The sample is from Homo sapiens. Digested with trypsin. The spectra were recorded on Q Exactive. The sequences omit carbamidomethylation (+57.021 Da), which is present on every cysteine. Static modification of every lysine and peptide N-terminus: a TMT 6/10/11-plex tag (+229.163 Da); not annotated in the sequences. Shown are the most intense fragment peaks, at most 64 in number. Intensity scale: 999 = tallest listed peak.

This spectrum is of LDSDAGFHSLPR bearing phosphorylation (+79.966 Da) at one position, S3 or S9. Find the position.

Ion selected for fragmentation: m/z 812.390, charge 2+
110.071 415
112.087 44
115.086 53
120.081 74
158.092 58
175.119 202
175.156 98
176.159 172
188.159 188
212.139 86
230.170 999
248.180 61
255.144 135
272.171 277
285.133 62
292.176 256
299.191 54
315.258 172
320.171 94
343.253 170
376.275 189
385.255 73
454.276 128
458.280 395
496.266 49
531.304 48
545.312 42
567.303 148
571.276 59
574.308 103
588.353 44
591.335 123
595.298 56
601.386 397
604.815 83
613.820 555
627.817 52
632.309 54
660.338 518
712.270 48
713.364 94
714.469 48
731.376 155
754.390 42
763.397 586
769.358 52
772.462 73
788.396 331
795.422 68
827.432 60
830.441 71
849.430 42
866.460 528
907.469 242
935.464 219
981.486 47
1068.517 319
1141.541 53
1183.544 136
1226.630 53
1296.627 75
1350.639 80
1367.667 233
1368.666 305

Modified at S9: LDSDAGFHS[Phospho]LPR. Looking at b4 at 660.338, b6 at 788.396 and b7 at 935.464, the match is with S9, not with S3.

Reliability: confident, 99%
Interpreted peaks: 175.119 = y1, 272.171 = y2, 385.255 = y3, 343.253 = b1, 458.280 = b2, 545.312 = b3, 660.338 = b4, 731.376 = b5, 788.396 = b6, 935.464 = b7, 158.092 = y1-NH3, 255.144 = y2-NH3, 454.276 = y4-H3PO4, 591.335 = y5-H3PO4, 795.422 = y7-H3PO4, 866.460 = y8-H3PO4, 981.486 = y9-H3PO4, 1068.517 = y10-H3PO4, 1183.544 = y11-H3PO4, 713.364 = b5-H2O, 1141.541 = b9-H3PO4, 571.276 = b9-H3PO4++, 627.817 = b10-H3PO4++, 315.258 = a1, 907.469 = a7, 763.397 = precursor-H3PO4++, 285.133 = internal FH, 110.071 = immonium H, 112.087 = immonium R-NH3, 120.081 = immonium F, 230.170 = cleaved tag